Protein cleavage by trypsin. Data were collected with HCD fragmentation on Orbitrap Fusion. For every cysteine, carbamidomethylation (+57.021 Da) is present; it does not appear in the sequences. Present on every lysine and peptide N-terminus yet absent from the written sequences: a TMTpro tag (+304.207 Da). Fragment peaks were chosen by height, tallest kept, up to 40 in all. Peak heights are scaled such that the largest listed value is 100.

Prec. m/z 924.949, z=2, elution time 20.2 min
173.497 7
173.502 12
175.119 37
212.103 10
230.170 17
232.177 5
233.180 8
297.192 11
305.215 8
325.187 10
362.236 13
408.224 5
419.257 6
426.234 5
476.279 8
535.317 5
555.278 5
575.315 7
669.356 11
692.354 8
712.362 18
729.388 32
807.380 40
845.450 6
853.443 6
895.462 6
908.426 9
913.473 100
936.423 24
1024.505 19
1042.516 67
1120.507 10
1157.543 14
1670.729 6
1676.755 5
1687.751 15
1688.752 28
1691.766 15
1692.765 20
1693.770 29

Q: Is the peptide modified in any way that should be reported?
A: Nope.

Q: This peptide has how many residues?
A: It has 16 residues.

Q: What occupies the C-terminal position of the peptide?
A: Arginine [R].

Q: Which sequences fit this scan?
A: GGGSEDEPSPGGLTER [high]

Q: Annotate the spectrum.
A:
175.119  y1
575.315  y5
729.388  y7
913.473  y9
1042.516  y10
1157.543  y11
362.236  b1
419.257  b2
476.279  b3
692.354  b5
807.380  b6
936.423  b7
1120.507  b9
712.362  y7-NH3
895.462  y9-H2O
1024.505  y10-H2O
908.426  a7
212.103  internal-PGG
325.187  internal-PGGL
426.234  internal-PGGLT
555.278  internal-PGGLTE
305.215  intact tag